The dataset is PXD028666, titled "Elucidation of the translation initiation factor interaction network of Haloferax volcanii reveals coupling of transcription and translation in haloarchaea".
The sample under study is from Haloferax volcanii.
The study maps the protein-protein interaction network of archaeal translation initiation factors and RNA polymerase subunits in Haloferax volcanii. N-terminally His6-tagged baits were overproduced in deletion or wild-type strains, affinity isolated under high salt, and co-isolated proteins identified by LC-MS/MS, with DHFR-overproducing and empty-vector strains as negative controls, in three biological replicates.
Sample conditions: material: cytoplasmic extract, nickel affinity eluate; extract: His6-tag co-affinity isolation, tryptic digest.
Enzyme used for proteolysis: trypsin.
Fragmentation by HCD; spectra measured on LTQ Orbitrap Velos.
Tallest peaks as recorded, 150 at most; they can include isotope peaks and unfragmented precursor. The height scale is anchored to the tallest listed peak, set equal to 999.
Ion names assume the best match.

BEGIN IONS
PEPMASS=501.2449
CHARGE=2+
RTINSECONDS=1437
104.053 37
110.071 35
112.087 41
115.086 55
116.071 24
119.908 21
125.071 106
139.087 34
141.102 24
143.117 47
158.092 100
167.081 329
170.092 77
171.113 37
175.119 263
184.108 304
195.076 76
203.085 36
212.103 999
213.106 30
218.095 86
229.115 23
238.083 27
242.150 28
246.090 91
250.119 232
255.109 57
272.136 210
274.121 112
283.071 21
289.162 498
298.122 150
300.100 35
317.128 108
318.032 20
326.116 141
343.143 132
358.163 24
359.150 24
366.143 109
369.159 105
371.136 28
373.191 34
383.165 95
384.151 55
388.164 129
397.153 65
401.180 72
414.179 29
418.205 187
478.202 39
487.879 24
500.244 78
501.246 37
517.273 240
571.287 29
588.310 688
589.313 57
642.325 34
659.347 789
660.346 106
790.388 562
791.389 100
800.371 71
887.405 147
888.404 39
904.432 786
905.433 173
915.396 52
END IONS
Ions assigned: 212.103 b2, 659.347 y6, 904.432 y8, 588.310 y5, 790.388 y7, 289.162 y2, 184.108 a2, 175.119 y1, 517.273 y4, 272.136 y2-NH3, 418.205 y3, 905.433 y8 iso1, 887.405 y8-NH3, 326.116 b3-NH3, 343.143 b3, 388.164 int. NMAA, 274.121 int. MAA, 317.128 int. NMA, 660.346 y6 iso1, 791.389 y7 iso1, 158.092 y1-NH3, 246.090 int. NM, 218.095 int. NM-CO, 195.076 b2-NH3, 401.180 y3-NH3, 397.153 b4-NH3, 589.313 y5 iso1, 143.117 int. AV-CO, 112.087 imm(R-NH3), 888.404 y8-NH3 iso1, 104.053 imm(M), 171.113 int. AV, 501.246 p²⁺, 203.085 int. MA, 642.325 y6-NH3, 373.191 int. MAAV, 213.106 b2 iso1, 571.287 y5-NH3, 414.179 b4, 242.150 int. AAV
Sequence: PNMAAVENR (very high, 99%)
Modifications: none; Intensity explained: 80%; Bonds covered: 8 of 8; Protein's organism: Haloferax volcanii; Precursor neutral mass: 1000.475 Da